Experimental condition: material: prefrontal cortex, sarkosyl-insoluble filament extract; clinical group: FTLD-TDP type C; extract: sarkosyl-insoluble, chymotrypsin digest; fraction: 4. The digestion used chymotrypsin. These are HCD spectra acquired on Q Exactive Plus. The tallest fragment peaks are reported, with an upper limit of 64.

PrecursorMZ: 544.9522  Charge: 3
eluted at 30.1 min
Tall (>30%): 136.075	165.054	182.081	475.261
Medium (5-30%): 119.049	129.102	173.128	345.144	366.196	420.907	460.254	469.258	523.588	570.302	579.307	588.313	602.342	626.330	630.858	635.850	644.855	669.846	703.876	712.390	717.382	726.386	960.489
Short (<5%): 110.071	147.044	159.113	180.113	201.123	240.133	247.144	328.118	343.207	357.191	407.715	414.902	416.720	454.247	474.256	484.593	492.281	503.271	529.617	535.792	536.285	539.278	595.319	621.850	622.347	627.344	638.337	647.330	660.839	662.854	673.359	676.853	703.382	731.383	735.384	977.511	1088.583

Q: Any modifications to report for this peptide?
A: No modification to report.

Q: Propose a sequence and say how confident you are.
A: VSRMKETQKSIYY
Estimated confidence: 0.99

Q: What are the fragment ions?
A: Imm-Y = 136.075, a2 = 159.113, int. SI-CO = 173.128, y1 = 182.081, int. SI = 201.123, b3 = 343.207, y2 = 345.144, b6-H2O^2 = 357.191, b6^2 = 366.196, b7-H2O^2 = 407.715, b7^2 = 416.720, int. KSIY = 492.281, int. SRMK = 503.271, b9-H2O^2 = 535.792, b9-NH3^2 = 536.285, parent-NH3^3 = 539.278, b10-H2O^2 = 579.307, b10^2 = 588.313, b5 = 602.342, b11-H2O^2 = 635.850, b11^2 = 644.855, y5 = 673.359, b12-H2O^2 = 717.382, b12^2 = 726.386, b6 = 731.383, b8 = 960.489, b9 = 1088.583

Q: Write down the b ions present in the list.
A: b3, b5, b6, b7, b8, b9, b10, b11 and b12.

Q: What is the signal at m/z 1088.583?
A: The signal at m/z 1088.583 corresponds to b9, namely the first 9 residues (VSRMKETQK), charge 1+.

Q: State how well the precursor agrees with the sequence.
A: Error in ppm: +0.4 (calculated m/z 544.9520).